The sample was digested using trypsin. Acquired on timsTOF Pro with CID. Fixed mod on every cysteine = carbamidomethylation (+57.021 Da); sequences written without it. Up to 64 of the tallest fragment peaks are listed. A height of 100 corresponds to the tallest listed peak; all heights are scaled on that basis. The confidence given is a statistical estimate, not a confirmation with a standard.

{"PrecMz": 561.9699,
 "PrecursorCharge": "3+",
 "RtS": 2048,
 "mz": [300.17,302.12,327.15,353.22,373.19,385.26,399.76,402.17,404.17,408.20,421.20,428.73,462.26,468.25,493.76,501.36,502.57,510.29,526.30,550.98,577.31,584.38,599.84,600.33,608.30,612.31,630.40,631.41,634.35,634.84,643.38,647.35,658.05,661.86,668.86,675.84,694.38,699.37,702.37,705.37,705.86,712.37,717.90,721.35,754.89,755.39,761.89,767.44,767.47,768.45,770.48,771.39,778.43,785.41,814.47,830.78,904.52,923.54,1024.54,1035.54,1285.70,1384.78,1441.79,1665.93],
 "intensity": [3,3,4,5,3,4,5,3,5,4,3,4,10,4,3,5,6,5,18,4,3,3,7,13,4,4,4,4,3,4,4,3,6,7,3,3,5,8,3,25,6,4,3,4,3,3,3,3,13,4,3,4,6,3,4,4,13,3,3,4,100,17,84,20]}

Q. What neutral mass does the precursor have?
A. Taking the proton mass 1.00728 off the m/z and then multiplying by 3 gives 1682.888 Da.

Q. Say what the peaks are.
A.
- y3-NH3, 385.26
- y11+++, 462.26
- b5-H2O, 468.25
- y4, 501.36
- y8++, 526.30
- y9++, 599.84
- y5, 630.40
- y10-H2O++, 634.35
- y10-NH3++, 634.84
- y6, 767.47
- y7, 904.52
- y10, 1285.70
- y11, 1384.78
- y12, 1441.79

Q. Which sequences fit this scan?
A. ELGVSFFHHEVVKR
Probability: 99%